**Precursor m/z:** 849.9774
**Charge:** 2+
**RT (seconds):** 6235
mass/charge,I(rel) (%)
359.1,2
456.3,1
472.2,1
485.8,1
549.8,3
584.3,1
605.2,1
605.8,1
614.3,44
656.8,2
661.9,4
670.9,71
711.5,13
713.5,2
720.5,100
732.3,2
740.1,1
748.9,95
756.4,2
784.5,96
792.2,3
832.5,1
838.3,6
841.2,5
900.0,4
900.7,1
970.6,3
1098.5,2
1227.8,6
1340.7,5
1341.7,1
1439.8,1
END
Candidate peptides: {"[TMT6plex]-LIQEQEQELVGAL": "high"}
Mods: a TMT 6/10/11-plex tag on the N-terminus
Calculated mass: 1697.9403 Da
Precursor mass error: -0.0 ppm
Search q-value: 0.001
Taxon: Homo sapiens
Neutral mass: 1697.940 Da
Peak assignments: 711.5: y7-H2O; 1227.8: b8; 1340.7: b9; 970.6: b6; 1341.7: b9 iso1; 456.3: b2; 472.2: y5; 1439.8: b10

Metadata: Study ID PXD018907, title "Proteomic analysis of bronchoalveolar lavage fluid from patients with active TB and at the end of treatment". The sample material stems from Homo sapiens. enzyme=trypsin. Recorded with CID fragmentation (instrument: Orbitrap Fusion Lumos). Fragment masses are of low resolution, good to about 0.5 m/z.